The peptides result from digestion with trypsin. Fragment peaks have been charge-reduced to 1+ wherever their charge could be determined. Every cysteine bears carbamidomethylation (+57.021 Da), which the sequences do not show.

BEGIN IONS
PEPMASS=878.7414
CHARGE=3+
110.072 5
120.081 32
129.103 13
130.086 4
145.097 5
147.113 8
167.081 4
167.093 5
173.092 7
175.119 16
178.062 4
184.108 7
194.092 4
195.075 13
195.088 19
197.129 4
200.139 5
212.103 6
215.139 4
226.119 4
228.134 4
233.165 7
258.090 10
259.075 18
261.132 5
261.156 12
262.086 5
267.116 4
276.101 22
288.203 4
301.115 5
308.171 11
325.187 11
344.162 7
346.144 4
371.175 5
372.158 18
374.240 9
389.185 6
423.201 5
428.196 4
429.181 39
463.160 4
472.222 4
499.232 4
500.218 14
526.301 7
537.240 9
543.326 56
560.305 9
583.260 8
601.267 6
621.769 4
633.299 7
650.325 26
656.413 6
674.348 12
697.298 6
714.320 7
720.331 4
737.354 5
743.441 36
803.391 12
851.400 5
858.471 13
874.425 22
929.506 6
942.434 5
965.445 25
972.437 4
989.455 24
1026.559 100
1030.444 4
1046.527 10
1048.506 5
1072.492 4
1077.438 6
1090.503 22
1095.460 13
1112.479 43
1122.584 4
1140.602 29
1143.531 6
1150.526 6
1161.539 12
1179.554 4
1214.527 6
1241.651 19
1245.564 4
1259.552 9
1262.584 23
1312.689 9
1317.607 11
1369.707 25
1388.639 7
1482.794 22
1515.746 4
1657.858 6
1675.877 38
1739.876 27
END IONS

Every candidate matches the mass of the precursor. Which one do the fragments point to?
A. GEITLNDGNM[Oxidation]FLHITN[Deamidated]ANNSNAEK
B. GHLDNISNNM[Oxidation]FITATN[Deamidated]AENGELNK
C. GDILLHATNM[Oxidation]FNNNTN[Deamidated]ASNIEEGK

B, i.e. GHLDNISNNM[Oxidation]FITATN[Deamidated]AENGELNK.

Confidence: confident, 99%
Marked peaks: H immonium (110.072) | F immonium (120.081) | y1-H2O (129.103) | y1-NH3 (130.086) | y1 (147.113) | a2 (167.093) | b2 (195.088) | b4(2+) (212.103) | y2 (261.156) | int. ENG (301.115) | b3 (308.171) | y3 (374.240) | b4 (423.201) | int. SNNM[Oxidation] (463.160) | b5 (537.240) | y5 (560.305) | b11-NH3(2+) (621.769) | b6-NH3 (633.299) | b6 (650.325) | y6 (674.348) | b7-NH3 (720.331) | b7 (737.354) | y7 (803.391) | b8 (851.400) | y8 (874.425) | b9 (965.445) | y9-NH3 (972.437) | y9 (989.455) | y10-H2O (1072.492) | y10 (1090.503) | b10-NH3 (1095.460) | b10 (1112.479) | y11-H2O (1143.531) | y11 (1161.539) | y12-NH3 (1245.564) | b11 (1259.552) | y12 (1262.584) | p(2+) (1317.607)